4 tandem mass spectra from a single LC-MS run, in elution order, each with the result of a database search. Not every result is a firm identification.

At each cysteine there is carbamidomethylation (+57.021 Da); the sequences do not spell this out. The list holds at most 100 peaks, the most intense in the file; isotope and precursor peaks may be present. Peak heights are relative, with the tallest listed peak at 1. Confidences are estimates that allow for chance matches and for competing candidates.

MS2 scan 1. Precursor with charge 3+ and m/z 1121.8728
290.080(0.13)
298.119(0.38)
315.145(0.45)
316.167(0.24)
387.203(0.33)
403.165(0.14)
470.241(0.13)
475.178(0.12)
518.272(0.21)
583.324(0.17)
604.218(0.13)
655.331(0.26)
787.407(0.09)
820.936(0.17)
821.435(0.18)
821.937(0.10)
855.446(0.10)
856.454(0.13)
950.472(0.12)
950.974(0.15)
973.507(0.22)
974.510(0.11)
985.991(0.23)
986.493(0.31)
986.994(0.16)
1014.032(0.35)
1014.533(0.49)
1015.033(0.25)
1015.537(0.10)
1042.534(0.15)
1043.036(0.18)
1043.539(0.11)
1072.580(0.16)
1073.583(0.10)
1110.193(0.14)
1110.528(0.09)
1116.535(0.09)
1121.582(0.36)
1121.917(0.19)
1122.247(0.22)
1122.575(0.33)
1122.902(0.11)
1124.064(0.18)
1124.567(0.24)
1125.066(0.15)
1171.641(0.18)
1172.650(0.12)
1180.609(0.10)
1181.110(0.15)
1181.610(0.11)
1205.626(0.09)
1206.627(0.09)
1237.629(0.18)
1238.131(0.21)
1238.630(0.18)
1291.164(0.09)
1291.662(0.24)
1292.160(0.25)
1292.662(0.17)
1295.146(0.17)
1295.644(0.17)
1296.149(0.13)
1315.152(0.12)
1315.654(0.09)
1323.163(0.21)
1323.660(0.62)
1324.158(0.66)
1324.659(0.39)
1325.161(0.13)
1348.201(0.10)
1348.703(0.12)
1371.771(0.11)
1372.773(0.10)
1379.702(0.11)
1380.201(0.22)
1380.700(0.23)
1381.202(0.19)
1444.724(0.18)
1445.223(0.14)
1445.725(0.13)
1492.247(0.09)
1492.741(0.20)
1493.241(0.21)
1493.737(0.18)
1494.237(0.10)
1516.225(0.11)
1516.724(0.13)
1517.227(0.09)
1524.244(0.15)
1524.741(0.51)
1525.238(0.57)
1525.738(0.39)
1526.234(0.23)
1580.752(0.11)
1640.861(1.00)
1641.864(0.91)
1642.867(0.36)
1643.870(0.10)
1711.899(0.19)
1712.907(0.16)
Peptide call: WQCELGNNLYIAGDM[Oxidation]LRDEVLTVHWQGK selected as M+2, toss-up or WQCELGN[Deamidated]NLYIAGDM[Oxidation]LRDEVLTVHWQGK selected as M+1, long shot
Either deamidation, or the instrument picked a heavier isotope.
Peaks accounted for for the first candidate: 298.119 b2-NH3 | 315.145 b2 | 403.165 int(CEL) | 475.178 b3 | 518.272 y4 | 604.218 b4 | 655.331 y5 | 855.446 y7 | 856.454 y7 isotope | 950.472 y16 2+ | 950.974 y16 2+ isotope | 985.991 y17 2+ | 986.493 y17 2+ isotope | 986.994 y17 2+ 2nd isotope | 1042.534 y18 2+ | 1043.036 y18 2+ isotope | 1043.539 y18 2+ 2nd isotope | 1124.064 y19 2+ | 1124.567 y19 2+ isotope | 1125.066 y19 2+ 2nd isotope | 1180.609 y20 2+ | 1181.110 y20 2+ isotope | 1181.610 y20 2+ 2nd isotope | 1205.626 y21-CH4SO 2+ | 1237.629 y21 2+ | 1238.131 y21 2+ isotope | 1238.630 y21 2+ 2nd isotope | 1291.164 y23-CH4SO 2+ | 1291.662 y23-CH4SO 2+ isotope | 1292.160 y23-CH4SO 2+ 2nd isotope | 1292.662 y23-CH4SO 2+ 3rd isotope | 1323.163 y23 2+ | 1323.660 y23 2+ isotope | 1324.158 y23 2+ 2nd isotope | 1324.659 y23 2+ 3rd isotope | 1379.702 y24 2+ | 1380.201 y24 2+ isotope | 1380.700 y24 2+ 2nd isotope | 1381.202 y24 2+ 3rd isotope | 1492.247 y26-CH4SO 2+ | 1492.741 y26-CH4SO 2+ isotope | 1493.241 y26-CH4SO 2+ 2nd isotope | 1493.737 y26-CH4SO 2+ 3rd isotope | 1524.244 y26 2+ | 1524.741 y26 2+ isotope | 1525.238 y26 2+ 2nd isotope | 1525.738 y26 2+ 3rd isotope

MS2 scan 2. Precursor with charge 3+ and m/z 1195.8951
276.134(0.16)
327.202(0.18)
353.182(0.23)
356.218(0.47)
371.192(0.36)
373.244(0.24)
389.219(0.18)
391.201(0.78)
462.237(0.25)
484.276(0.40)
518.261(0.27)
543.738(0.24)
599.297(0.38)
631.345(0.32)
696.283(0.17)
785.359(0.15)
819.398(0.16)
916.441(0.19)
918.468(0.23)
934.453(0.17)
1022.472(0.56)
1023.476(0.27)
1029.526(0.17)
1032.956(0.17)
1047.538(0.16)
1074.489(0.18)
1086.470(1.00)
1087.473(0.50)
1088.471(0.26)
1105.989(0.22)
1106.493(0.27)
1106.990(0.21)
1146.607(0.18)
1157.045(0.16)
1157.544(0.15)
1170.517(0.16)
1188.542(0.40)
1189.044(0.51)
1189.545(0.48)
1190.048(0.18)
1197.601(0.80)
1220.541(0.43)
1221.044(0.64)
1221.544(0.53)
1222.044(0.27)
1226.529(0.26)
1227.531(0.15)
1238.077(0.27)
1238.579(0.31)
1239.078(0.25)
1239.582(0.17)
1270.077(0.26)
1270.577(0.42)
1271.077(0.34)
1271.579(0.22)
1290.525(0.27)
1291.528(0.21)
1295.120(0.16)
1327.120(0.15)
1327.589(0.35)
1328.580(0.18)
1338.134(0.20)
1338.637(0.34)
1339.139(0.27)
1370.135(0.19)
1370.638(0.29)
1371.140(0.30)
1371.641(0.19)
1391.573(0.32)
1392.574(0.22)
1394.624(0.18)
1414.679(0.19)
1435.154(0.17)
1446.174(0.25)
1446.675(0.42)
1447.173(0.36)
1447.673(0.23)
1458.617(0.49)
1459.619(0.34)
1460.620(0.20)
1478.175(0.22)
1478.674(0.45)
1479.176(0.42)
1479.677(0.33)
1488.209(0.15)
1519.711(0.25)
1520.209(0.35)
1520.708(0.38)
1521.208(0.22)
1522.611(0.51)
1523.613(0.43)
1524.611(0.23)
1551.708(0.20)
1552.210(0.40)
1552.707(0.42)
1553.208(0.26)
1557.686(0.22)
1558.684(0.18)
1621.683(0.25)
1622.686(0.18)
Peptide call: IELQFSESLVTQFSGANLVMTGM[Dioxidation]PGMADHAPM[Oxidation]K, toss-up or IELQFSESLVTQFSGANLVMTGMPGM[Dioxidation]ADHAPM[Oxidation]K, long shot
Positional isomers that this scan does not fully resolve.
Peaks accounted for for the first candidate: 327.202 y3-CH4SO | 353.182 int(ELQ-H2O) | 356.218 b3 | 371.192 int(ELQ) | 389.219 int(LQF) | 391.201 y3 | 462.237 y4 | 484.276 b4 | 518.261 int(ELQF) | 599.297 y5 | 631.345 b5 | 785.359 y7 | 916.441 b8-H2O | 934.453 b8 | 1029.526 b9-H2O | 1047.538 b9 | 1105.989 y21 2+ | 1106.493 y21 2+ isotope | 1106.990 y21 2+ 2nd isotope | 1146.607 b10 | 1188.542 y23-CH4SO 2+ | 1189.044 y23-CH4SO 2+ isotope | 1189.545 y23-CH4SO 2+ 2nd isotope | 1190.048 y23-CH4SO 2+ 3rd isotope | 1220.541 y23 2+ | 1221.044 y23 2+ isotope | 1221.544 y23 2+ 2nd isotope | 1222.044 y23 2+ 3rd isotope | 1226.529 y12-CH4SO | 1227.531 y12-CH4SO isotope | 1238.077 y24-CH4SO 2+ | 1238.579 y24-CH4SO 2+ isotope | 1239.078 y24-CH4SO 2+ 2nd isotope | 1239.582 y24-CH4SO 2+ 3rd isotope | 1270.077 y24 2+ | 1270.577 y24 2+ isotope | 1271.077 y24 2+ 2nd isotope | 1271.579 y24 2+ 3rd isotope | 1290.525 y12 | 1291.528 y12 isotope | 1338.134 y26-CH4SO 2+ | 1338.637 y26-CH4SO 2+ isotope | 1339.139 y26-CH4SO 2+ 2nd isotope | 1370.135 y26 2+ | 1370.638 y26 2+ isotope | 1371.140 y26 2+ 2nd isotope | 1371.641 y26 2+ 3rd isotope | 1391.573 y13 | 1392.574 y13 isotope | 1446.174 y28-CH4SO 2+ | 1446.675 y28-CH4SO 2+ isotope | 1447.173 y28-CH4SO 2+ 2nd isotope | 1447.673 y28-CH4SO 2+ 3rd isotope | 1458.617 y14-CH4SO | 1459.619 y14-CH4SO isotope | 1460.620 y14-CH4SO 2nd isotope | 1478.175 y28 2+ | 1478.674 y28 2+ isotope | 1479.176 y28 2+ 2nd isotope | 1479.677 y28 2+ 3rd isotope | 1519.711 y29-CH4SO 2+ | 1520.209 y29-CH4SO 2+ isotope | 1520.708 y29-CH4SO 2+ 2nd isotope | 1521.208 y29-CH4SO 2+ 3rd isotope | 1522.611 y14 | 1523.613 y14 isotope | 1524.611 y14 2nd isotope | 1551.708 y29 2+ | 1552.210 y29 2+ isotope | 1552.707 y29 2+ 2nd isotope | 1553.208 y29 2+ 3rd isotope | 1557.686 y15-CH4SO | 1558.684 y15-CH4SO isotope | 1621.683 y15 | 1622.686 y15 isotope

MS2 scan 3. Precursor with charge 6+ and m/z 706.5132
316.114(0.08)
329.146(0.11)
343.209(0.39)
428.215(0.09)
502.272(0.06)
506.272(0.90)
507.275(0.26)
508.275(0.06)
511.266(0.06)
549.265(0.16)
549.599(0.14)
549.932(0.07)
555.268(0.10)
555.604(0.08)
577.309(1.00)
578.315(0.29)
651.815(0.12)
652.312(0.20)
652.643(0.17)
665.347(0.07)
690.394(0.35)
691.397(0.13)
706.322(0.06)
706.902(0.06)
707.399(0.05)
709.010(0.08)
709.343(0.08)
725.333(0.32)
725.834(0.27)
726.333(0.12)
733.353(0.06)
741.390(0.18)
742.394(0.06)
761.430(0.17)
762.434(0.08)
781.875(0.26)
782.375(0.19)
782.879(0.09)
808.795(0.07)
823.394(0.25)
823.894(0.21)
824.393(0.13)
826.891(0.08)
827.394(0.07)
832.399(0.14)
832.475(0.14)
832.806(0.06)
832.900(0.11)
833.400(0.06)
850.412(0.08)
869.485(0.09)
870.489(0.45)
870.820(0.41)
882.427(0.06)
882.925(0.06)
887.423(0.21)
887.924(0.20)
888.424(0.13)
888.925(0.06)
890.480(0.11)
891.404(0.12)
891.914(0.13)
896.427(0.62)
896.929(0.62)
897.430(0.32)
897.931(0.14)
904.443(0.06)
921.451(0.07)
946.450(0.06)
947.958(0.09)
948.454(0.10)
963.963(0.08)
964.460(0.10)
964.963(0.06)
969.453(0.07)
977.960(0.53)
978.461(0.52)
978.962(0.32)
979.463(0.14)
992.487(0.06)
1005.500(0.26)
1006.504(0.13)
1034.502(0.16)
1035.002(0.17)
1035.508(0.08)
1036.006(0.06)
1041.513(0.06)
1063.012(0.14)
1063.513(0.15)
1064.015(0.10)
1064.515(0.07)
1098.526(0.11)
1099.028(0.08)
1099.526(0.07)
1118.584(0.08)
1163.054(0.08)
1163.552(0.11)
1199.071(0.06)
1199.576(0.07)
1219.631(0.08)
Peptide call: LRENLDYHNFM[Oxidation]LTQYLGAEAVDFQQTLDEALAYAPR selected as M+2, near certain
Peaks accounted for: 316.114 int(DEA) | 329.146 int(GAEA) | 343.209 y3 | 506.272 y4 | 507.275 y4 isotope | 508.275 y4 2nd isotope | 555.268 b13 3+ | 555.604 b13 3+ isotope | 577.309 y5 | 578.315 y5 isotope | 651.815 b10 2+ | 652.312 b15 3+ | 652.643 b15 3+ isotope | 665.347 y12-H2O 2+ | 690.394 y6 | 691.397 y6 isotope | 709.010 b17 3+ | 709.343 b17 3+ isotope | 725.333 b11 2+ | 725.834 b11 2+ isotope | 726.333 b11 2+ 2nd isotope | 741.390 b6 | 742.394 b6 isotope | 761.430 y7 | 762.434 y7 isotope | 781.875 b12 2+ | 782.375 b12 2+ isotope | 782.879 b12 2+ 2nd isotope | 823.394 b13-H2O 2+ | 823.894 b13-H2O 2+ isotope | 824.393 b13-H2O 2+ 2nd isotope | 832.399 b13 2+ | 832.900 b13 2+ isotope | 833.400 b13 2+ 2nd isotope | 887.423 b7-NH3 | 888.424 b7-NH3 isotope | 890.480 y8 | 896.427 b14 2+ | 896.929 b14 2+ isotope | 897.430 b14 2+ 2nd isotope | 897.931 b14 2+ 3rd isotope | 969.453 b15-NH3 2+ | 977.960 b15 2+ | 978.461 b15 2+ isotope | 978.962 b15 2+ 2nd isotope | 979.463 b15 2+ 3rd isotope | 1005.500 y9 | 1006.504 y9 isotope | 1034.502 b16 2+ | 1035.002 b16 2+ isotope | 1035.508 b16 2+ 2nd isotope | 1036.006 b16 2+ 3rd isotope | 1041.513 b8 | 1063.012 b17 2+ | 1063.513 b17 2+ isotope | 1064.015 b17 2+ 2nd isotope | 1064.515 b17 2+ 3rd isotope | 1098.526 b18 2+ | 1099.028 b18 2+ isotope | 1099.526 b18 2+ 2nd isotope | 1118.584 y10 | 1163.054 b19 2+ | 1163.552 b19 2+ isotope | 1219.631 y11

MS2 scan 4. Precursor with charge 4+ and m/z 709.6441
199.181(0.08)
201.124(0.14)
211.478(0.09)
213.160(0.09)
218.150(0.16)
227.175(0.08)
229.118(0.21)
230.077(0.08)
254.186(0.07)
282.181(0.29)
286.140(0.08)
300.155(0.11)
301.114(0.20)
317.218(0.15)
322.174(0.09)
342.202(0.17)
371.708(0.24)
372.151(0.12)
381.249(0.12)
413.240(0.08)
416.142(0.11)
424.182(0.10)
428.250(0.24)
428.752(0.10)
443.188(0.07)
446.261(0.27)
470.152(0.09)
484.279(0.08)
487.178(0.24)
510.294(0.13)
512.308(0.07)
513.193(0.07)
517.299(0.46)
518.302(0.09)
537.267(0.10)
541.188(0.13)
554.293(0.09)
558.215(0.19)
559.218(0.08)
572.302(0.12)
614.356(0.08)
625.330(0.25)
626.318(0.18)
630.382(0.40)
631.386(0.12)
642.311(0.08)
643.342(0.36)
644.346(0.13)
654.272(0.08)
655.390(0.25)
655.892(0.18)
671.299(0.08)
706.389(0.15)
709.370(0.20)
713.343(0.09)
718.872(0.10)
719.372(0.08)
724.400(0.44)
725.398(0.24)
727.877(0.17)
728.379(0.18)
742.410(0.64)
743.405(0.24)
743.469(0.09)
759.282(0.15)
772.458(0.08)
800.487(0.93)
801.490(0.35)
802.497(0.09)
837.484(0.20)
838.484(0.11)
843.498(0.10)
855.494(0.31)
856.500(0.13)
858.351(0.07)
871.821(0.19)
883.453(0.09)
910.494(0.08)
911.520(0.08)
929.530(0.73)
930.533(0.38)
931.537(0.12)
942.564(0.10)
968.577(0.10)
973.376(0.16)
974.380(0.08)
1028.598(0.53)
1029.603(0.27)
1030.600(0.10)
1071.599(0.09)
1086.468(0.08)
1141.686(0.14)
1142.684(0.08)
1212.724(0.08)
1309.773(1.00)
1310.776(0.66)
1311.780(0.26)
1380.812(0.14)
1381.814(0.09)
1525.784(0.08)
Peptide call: QGTATLAVLIDADNAAPAIVEGLLAEVAK selected as M+1, near certain
Peaks accounted for: 199.181 int(LI-CO) | 201.124 y2-NH3 | 213.160 int(VL) | 218.150 y2 | 227.175 int(LI) | 229.118 int(ID) | 230.077 int(DN) | 282.181 int(PAI) | 286.140 int(VEG) | 300.155 int(IDA) | 301.114 int(ADN) | 317.218 y3 | 342.202 int(LID) | 372.151 int(ADNA) | 381.249 int(PAIV) | 413.240 int(LIDA) | 416.142 int(DADN) | 428.250 y4-H2O | 446.261 y4 | 510.294 int(PAIVE) | 517.299 y5 | 518.302 y5 isotope | 554.293 b6-H2O | 572.302 b6 | 625.330 b7-H2O | 626.318 b7-NH3 | 630.382 y6 | 631.386 y6 isotope | 643.342 b7 | 644.346 b7 isotope | 655.390 y13 2+ | 655.892 y13 2+ isotope | 724.400 b8-H2O | 725.398 b8-H2O isotope | 742.410 b8 | 743.469 y7 | 800.487 y8 | 801.490 y8 isotope | 802.497 y8 2nd isotope | 837.484 b9-H2O | 838.484 b9-H2O isotope | 855.494 b9 | 856.500 b9 isotope | 911.520 y9-H2O | 929.530 y9 | 930.533 y9 isotope | 931.537 y9 2nd isotope | 968.577 b10 | 1028.598 y10 | 1029.603 y10 isotope | 1030.600 y10 2nd isotope | 1141.686 y11 | 1142.684 y11 isotope | 1212.724 y12 | 1309.773 y13 | 1310.776 y13 isotope | 1311.780 y13 2nd isotope | 1380.812 y14 | 1381.814 y14 isotope | 1525.784 b16

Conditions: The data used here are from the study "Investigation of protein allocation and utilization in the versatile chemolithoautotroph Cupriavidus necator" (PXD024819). Sampled organism(s): Cupriavidus necator H16. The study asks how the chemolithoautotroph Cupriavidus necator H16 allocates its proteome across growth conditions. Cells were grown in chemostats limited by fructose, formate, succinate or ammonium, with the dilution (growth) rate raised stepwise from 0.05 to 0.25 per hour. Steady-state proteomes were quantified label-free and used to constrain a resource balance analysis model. The protein sample was treated with trypsin for digestion. Acquisition details: instrument Q Exactive HF, fragmentation HCD.